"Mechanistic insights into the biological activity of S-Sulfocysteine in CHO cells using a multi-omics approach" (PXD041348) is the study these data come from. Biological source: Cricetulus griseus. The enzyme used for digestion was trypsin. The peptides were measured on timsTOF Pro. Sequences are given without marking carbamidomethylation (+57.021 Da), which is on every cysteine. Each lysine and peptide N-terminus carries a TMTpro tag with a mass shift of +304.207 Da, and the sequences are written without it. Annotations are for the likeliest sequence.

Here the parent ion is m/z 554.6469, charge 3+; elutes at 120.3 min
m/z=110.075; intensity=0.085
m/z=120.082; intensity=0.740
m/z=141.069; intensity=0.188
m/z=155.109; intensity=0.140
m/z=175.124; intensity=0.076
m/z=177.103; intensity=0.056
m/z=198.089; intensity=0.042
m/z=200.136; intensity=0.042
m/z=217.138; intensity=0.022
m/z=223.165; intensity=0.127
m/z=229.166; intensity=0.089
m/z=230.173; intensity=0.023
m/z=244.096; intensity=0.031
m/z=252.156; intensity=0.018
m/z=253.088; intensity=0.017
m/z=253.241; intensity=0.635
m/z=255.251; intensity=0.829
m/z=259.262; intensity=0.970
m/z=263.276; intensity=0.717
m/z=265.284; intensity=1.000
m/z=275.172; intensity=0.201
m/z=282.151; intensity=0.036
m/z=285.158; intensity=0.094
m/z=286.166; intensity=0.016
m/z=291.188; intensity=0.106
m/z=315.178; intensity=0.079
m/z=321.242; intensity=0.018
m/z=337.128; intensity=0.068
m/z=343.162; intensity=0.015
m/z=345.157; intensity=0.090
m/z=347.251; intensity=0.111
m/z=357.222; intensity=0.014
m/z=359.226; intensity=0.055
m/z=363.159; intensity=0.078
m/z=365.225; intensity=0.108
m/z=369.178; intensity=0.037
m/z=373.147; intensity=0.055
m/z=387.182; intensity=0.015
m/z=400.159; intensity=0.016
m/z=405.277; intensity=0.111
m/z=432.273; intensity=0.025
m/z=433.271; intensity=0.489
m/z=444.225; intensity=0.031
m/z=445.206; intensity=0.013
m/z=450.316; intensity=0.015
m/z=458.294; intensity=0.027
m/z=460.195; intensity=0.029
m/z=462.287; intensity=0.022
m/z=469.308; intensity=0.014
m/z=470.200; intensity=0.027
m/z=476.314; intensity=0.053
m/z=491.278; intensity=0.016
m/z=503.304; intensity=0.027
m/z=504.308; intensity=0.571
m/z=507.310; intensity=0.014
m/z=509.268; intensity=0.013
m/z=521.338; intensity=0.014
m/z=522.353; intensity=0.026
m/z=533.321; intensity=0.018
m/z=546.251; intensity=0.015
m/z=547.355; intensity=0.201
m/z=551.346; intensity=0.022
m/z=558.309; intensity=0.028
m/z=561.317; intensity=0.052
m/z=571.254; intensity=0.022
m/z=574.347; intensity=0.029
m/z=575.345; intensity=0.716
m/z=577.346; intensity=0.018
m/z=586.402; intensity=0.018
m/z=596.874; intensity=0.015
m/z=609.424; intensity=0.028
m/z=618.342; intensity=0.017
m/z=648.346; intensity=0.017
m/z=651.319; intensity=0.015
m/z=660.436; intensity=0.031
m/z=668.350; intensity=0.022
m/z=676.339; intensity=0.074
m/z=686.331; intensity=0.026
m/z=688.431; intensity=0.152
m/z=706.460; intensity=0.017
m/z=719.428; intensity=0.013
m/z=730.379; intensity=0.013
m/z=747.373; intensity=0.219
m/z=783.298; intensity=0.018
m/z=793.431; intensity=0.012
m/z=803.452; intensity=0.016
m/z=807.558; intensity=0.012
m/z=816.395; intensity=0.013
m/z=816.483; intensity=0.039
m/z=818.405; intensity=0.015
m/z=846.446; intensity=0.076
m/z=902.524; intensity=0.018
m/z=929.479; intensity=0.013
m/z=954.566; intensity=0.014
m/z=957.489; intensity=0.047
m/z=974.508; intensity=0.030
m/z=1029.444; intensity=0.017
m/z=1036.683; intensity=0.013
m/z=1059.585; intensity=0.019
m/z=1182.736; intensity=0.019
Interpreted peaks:
- 357.222: y3 +IS[-18.0106]R
- 561.317: y5 +GF
- 676.339: y6 +D
- 747.373: y7 +A
- 846.446: y8 +V
- 974.508: y9 +Q
- 433.271: b1 +Q
- 504.308: b2 +A
- 575.345: b3 +A
- 688.431: b4 +L
- 816.483: b5 +Q
- 957.489: y9-NH3
- 405.277: a1
- 476.314: a2
- 547.355: a3
- 660.436: a4
- 343.162: int VADG
- 120.082: F immonium
Best hit: QAALQVADGFIS[-18.0106]R 0.80; else QAALQVAD[-18.0106]GFISR 0.05; else anything else 0.15
Taxon: Cricetulus griseus
Precursor neutral mass: 1660.919 Da